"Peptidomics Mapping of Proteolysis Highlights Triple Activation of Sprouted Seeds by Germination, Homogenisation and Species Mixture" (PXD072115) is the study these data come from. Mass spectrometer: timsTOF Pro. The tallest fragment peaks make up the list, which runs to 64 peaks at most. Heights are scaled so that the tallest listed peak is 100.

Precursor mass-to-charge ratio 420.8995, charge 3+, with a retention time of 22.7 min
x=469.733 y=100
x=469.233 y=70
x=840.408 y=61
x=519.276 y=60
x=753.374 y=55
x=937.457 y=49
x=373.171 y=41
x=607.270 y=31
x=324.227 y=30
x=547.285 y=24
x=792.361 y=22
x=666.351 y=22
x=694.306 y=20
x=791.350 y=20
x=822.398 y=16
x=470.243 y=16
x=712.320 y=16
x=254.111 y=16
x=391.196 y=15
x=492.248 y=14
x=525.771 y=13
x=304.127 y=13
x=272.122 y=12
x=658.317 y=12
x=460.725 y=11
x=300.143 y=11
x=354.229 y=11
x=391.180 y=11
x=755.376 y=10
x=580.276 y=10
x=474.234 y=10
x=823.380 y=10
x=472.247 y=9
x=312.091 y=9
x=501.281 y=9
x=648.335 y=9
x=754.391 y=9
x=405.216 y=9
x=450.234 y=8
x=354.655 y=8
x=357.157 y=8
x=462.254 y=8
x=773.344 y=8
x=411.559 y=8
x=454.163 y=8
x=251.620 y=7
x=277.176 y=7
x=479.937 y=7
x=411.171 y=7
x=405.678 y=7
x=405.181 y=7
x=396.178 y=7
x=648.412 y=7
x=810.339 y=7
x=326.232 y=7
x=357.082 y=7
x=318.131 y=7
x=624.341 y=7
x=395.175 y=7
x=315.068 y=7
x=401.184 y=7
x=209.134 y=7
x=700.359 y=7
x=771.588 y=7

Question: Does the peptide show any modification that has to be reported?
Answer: The answer is no.

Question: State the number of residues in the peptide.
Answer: Length: 11 residues.

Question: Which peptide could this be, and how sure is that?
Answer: PLIPSSFKEDK 99%

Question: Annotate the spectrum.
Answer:
- y3+, 391.180
- y4+, 519.276
- y5+, 666.351
- y6+, 753.374
- y7+, 840.408
- y8+, 937.457
- y8++, 469.233
- y9++, 525.771
- b3+, 324.227
- y3-H2O+, 373.171
- y5-H2O+, 648.335
- y7-H2O+, 822.398
- y7-NH3+, 823.380
- y8-NH3++, 460.725
- internal PSS-H2O, 254.111
- internal PSS, 272.122
- internal SSFK, 450.234
- internal PSSFK, 547.285

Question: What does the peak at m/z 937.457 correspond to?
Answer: The peak at m/z 937.457 comes from y8+, that is, the last 8 residues (PSSFKEDK), charge 1+.

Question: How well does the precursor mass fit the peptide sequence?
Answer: The computed m/z is 420.8993; the error is therefore +0.4 ppm.